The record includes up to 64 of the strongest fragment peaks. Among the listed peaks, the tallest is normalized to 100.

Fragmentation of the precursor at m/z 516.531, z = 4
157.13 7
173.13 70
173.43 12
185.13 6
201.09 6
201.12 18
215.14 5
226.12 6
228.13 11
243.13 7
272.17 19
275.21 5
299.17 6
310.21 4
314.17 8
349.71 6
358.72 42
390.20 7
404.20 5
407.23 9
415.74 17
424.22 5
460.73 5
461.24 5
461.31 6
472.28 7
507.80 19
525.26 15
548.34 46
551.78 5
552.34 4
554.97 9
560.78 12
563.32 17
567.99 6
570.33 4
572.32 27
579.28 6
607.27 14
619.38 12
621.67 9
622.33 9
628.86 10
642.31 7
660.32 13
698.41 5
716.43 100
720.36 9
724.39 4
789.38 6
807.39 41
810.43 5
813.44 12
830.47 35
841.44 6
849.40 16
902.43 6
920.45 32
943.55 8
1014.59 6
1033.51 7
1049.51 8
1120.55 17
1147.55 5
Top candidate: TVDKSEFLEALNPASSVKK
ID confidence: 99%
Modified residues: none | Calculated mass: 2062.0946 Da | Matched intensity: 79% | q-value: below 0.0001 | Measured neutral mass: 2062.095 Da | Residues the ladder does not order: T1-V2, D3-K4, S5-E6, S16-V17
What each peak is:
- y2, 275.21
- y4, 461.31
- y5, 548.34
- y6, 619.38
- y7, 716.43
- y7^2, 358.72
- y8, 830.47
- y8^2, 415.74
- y9, 943.55
- y9^2, 472.28
- y10, 1014.59
- y10^2, 507.80
- y11^2, 572.32
- y12^2, 628.86
- y15^2, 810.43
- y17^3, 621.67
- b2, 201.12
- b6, 660.32
- b7, 807.39
- b7^2, 404.20
- b9, 1049.51
- b9^2, 525.26
- b10, 1120.55
- b10^2, 560.78
- y7-18, 698.41
- y7-18^2, 349.71
- y8-17, 813.44
- y8-17^2, 407.23
- y11-18^2, 563.32
- b6-18, 642.31
- b7-18, 789.38
- b10-18^2, 551.78
- a2, 173.13
- int(AL-28), 157.13
- int(AL), 185.13
- int(EA), 201.09
- int(LE-28), 215.14
- int(LN), 228.13
- int(LE), 243.13
- int(ALN), 299.17
- int(LEA), 314.17
- int(EFL), 390.20
- int(FLEA), 461.24
- int(PASSVK), 570.33

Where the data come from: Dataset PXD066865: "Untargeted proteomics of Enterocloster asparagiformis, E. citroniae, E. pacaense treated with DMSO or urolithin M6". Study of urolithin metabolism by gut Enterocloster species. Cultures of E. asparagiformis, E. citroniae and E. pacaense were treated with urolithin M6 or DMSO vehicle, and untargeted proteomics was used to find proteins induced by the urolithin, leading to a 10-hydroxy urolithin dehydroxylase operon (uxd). Recorded for this sample: material: cell lysate; treatment: vehicle (DMSO); time: 4 h. The peptides come from proteins digested with trypsin. Which instrument? Orbitrap Fusion.